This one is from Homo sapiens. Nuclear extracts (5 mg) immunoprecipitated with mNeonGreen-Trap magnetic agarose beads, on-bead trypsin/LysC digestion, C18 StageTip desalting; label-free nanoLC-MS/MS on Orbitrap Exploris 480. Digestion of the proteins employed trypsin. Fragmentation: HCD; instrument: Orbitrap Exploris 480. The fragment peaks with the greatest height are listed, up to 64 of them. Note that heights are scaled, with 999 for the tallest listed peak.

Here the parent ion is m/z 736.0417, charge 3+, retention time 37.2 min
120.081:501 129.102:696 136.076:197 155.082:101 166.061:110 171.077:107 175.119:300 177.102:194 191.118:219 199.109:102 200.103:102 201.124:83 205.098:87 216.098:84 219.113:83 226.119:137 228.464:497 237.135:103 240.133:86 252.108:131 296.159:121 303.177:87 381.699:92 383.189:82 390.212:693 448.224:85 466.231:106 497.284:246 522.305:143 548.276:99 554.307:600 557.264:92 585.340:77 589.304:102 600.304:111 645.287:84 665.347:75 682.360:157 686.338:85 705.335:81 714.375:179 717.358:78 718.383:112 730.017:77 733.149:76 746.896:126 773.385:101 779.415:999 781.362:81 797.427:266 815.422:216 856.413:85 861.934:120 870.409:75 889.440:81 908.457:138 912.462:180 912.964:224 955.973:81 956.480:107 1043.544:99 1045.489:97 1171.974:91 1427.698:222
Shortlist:
#1 (-17.03)-QALSTETGKGKDVEPQGPPAGR: 0.99
Theoretical neutral mass: 2205.1026 Da | Precursor error: +0.3 ppm | Share of listed intensity explained: 51% | Neutral mass: 2205.103 Da | Order not fixed by the main ion series: Q1-L3, K9-G10, K11-D12, A20-G21
Peak annotations:
779.415,y8
390.212,y8++
554.307,y6
175.119,y1
797.427,y16++
497.284,y5
912.964,y18++ isotope
1427.698,b14
912.462,y18++
682.360,y7
908.457,y9
226.119,int. PQ
746.896,y15++
296.159,b3
861.934,y17++
718.383,y14++
600.304,b12++
956.480,b10
466.231,b5-H2O
155.082,a2
381.699,y8-NH3++
303.177,y3
201.124,int. LS
383.189,b4
955.973,y19++
705.335,b14-H2O++
665.347,y7-NH3